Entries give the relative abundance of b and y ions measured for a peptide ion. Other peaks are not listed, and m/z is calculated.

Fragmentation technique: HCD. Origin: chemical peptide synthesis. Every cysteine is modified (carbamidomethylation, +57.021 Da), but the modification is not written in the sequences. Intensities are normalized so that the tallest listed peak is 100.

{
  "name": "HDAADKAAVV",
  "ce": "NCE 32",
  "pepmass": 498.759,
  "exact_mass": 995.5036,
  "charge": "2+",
  "data": [[118.086, 4, "y1"], [217.155, 26, "y2"], [253.093, 67, "b2"], [319.648, 5, "b6²⁺"], [324.130, 14, "b3"], [355.167, 40, "b7²⁺"], [390.685, 100, "b8²⁺"], [395.167, 17, "b4"], [440.220, 39, "b9²⁺"], [487.324, 4, "y5"], [510.194, 41, "b5"], [602.351, 2, "y6"], [638.289, 28, "b6"], [673.388, 3, "y7"], [709.326, 17, "b7"], [744.425, 8, "y8"], [780.363, 28, "b8"], [859.452, 11, "y9"], [879.432, 4, "b9"]]
}

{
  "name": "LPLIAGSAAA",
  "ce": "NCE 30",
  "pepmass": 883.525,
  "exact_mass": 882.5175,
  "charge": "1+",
  "data": [[211.144, 49, "b2"], [324.228, 100, "b3"], [376.183, 5, "y5"], [437.312, 33, "b4"], [447.220, 6, "y6"], [508.349, 25, "b5"], [560.304, 7, "y7"], [565.371, 14, "b6"], [652.403, 9, "b7"], [723.440, 16, "b8"], [794.477, 7, "b9"]]
}

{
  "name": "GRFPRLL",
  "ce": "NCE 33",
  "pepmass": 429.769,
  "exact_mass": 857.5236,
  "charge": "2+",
  "data": [[132.102, 25, "y1"], [214.130, 25, "b2"], [245.186, 8, "y2"], [307.680, 58, "b5²⁺"], [323.208, 8, "y5²⁺"], [361.198, 19, "b3"], [401.287, 8, "y3"], [498.340, 78, "y4"], [645.408, 100, "y5"]]
}

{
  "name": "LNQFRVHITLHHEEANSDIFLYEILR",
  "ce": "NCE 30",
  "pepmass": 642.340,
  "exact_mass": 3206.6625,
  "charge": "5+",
  "data": [[175.119, 11, "y1"], [228.134, 2, "b2"], [288.203, 7, "y2"], [347.200, 7, "y5²⁺"], [401.287, 20, "y3"], [403.742, 2, "y6²⁺"], [448.248, 5, "b7²⁺"], [477.276, 1, "y7²⁺"], [504.791, 3, "b8²⁺"], [530.330, 40, "y4"], [542.627, 2, "b13³⁺"], [555.314, 3, "b9²⁺"], [585.641, 4, "b14³⁺"], [609.320, 5, "b15³⁺"], [611.856, 2, "b10²⁺"], [647.334, 15, "b16³⁺"], [676.345, 8, "b17³⁺"], [680.386, 4, "b11²⁺"], [693.393, 100, "y5"], [714.687, 95, "b18³⁺"], [748.915, 4, "b12²⁺"], [752.382, 4, "b19³⁺"], [758.431, 2, "b6"], [806.477, 39, "y6"], [813.437, 6, "b13²⁺"], [877.958, 7, "b14²⁺"], [895.490, 3, "b7"], [913.476, 5, "b15²⁺"], [953.545, 16, "y7"], [970.498, 4, "b16²⁺"], [1008.574, 2, "b8"], [1014.014, 2, "b17²⁺"], [1071.527, 63, "b18²⁺"], [1128.069, 15, "b19²⁺"], [1201.604, 3, "b20²⁺"], [1222.705, 2, "b10"], [1359.764, 2, "b11"]]
}

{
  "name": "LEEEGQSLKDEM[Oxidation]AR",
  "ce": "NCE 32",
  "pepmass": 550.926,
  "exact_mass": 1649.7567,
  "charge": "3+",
  "data": [[175.119, 3, "y1"], [243.134, 36, "b2"], [246.156, 2, "y2"], [372.177, 3, "b3"], [383.182, 3, "y6²⁺"], [393.191, 3, "y3"], [439.724, 2, "y7²⁺"], [483.240, 8, "y8²⁺"], [522.234, 8, "y4"], [547.269, 3, "y9²⁺"], [575.780, 34, "y10²⁺"], [637.261, 15, "y5"], [640.301, 29, "y11²⁺"], [704.822, 100, "y12²⁺"], [765.356, 14, "y6"], [769.344, 57, "y13²⁺"], [878.440, 7, "y7"], [965.472, 10, "y8"], [1150.552, 2, "y10"]]
}

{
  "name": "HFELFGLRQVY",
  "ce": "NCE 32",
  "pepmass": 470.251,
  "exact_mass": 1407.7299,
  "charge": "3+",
  "data": [[182.081, 94, "y1"], [281.150, 3, "y2"], [285.135, 59, "b2"], [414.177, 42, "b3"], [500.772, 36, "b8²⁺"], [527.261, 81, "b4"], [564.801, 100, "b9²⁺"], [565.309, 83, "y4"], [614.335, 30, "b10²⁺"], [674.330, 6, "b5"], [678.393, 10, "y5"], [731.351, 11, "b6"], [735.415, 63, "y6"], [882.483, 7, "y7"], [1128.595, 3, "b9"]]
}

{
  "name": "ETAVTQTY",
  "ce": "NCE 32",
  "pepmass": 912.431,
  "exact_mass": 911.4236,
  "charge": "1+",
  "data": [[182.081, 38, "y1"], [231.098, 17, "b2"], [283.129, 38, "y2"], [302.135, 100, "b3"], [401.203, 37, "b4"], [411.187, 13, "y3"], [502.251, 21, "b5"], [512.235, 8, "y4"], [630.309, 6, "b6"]]
}

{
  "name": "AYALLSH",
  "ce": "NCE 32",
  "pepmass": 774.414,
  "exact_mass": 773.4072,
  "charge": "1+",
  "data": [[156.077, 50, "y1"], [235.108, 29, "b2"], [243.109, 79, "y2"], [306.145, 100, "b3"], [356.193, 31, "y3"], [419.229, 42, "b4"], [469.277, 15, "y4"], [532.313, 7, "b5"], [540.314, 10, "y5"], [619.345, 6, "b6"]]
}

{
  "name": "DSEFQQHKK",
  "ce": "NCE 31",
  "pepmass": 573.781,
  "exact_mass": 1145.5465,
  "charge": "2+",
  "data": [[147.113, 88, "y1"], [275.208, 36, "y2"], [332.109, 22, "b3"], [408.230, 53, "y6²⁺"], [412.267, 39, "y3"], [472.751, 43, "y7²⁺"], [516.267, 100, "y8²⁺"], [540.325, 23, "y4"], [815.452, 86, "y6"], [944.495, 43, "y7"], [1000.448, 22, "b8"]]
}

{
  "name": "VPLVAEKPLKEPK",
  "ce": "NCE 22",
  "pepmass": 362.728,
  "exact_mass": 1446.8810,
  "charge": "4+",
  "data": [[147.113, 1, "y1"], [244.166, 11, "y2"], [310.213, 3, "b3"], [347.210, 1, "y9³⁺"], [356.224, 6, "y6²⁺"], [369.231, 2, "b7²⁺"], [417.927, 2, "y11³⁺"], [420.271, 3, "y7²⁺"], [450.278, 100, "y12³⁺"], [484.792, 1, "y8²⁺"], [520.311, 13, "y9²⁺"], [569.845, 30, "y10²⁺"], [626.387, 10, "y11²⁺"], [711.440, 5, "y6"]]
}

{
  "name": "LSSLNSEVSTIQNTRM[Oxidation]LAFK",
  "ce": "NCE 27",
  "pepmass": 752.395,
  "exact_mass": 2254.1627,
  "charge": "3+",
  "data": [[147.113, 5, "y1"], [183.113, 7, "y3²⁺"], [201.123, 33, "b2"], [288.155, 10, "b3"], [294.181, 10, "y2"], [365.218, 2, "y3"], [401.239, 5, "b4"], [515.282, 5, "b5"], [619.340, 5, "y10²⁺"], [669.864, 7, "y11²⁺"], [713.380, 36, "y12²⁺"], [762.914, 38, "y13²⁺"], [827.435, 36, "y14²⁺"], [870.951, 57, "y15²⁺"], [927.973, 100, "y16²⁺"], [984.515, 26, "y17²⁺"], [996.530, 10, "y8"], [1018.505, 2, "b10"], [1028.031, 71, "y18²⁺"], [1071.547, 40, "y19²⁺"]]
}

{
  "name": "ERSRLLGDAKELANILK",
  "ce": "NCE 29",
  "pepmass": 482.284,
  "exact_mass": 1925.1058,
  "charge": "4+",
  "data": [[147.113, 15, "y1"], [260.197, 7, "y2"], [265.146, 1, "b4²⁺"], [336.226, 1, "y6²⁺"], [373.281, 3, "y3"], [376.216, 3, "b10³⁺"], [419.230, 22, "b11³⁺"], [456.925, 15, "b12³⁺"], [464.254, 100, "b8²⁺"], [480.604, 4, "b13³⁺"], [487.324, 7, "y4"], [499.773, 27, "b9²⁺"], [500.314, 30, "y9²⁺"], [518.618, 7, "b14³⁺"], [547.661, 5, "y15³⁺"], [556.313, 14, "b15³⁺"], [558.361, 20, "y5"], [563.820, 30, "b10²⁺"], [586.338, 3, "y11²⁺"], [594.007, 4, "b16³⁺"], [628.341, 9, "b11²⁺"], [671.445, 15, "y6"], [684.883, 3, "b12²⁺"], [720.402, 3, "b13²⁺"], [777.423, 4, "b14²⁺"], [800.488, 14, "y7"], [833.965, 3, "b15²⁺"]]
}

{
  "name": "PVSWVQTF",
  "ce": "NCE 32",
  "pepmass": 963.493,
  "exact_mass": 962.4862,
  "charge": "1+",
  "data": [[166.086, 11, "y1"], [197.128, 39, "b2"], [284.160, 100, "b3"], [395.193, 6, "y3"], [470.240, 81, "b4"], [569.308, 36, "b5"], [697.367, 12, "b6"], [798.414, 5, "b7"]]
}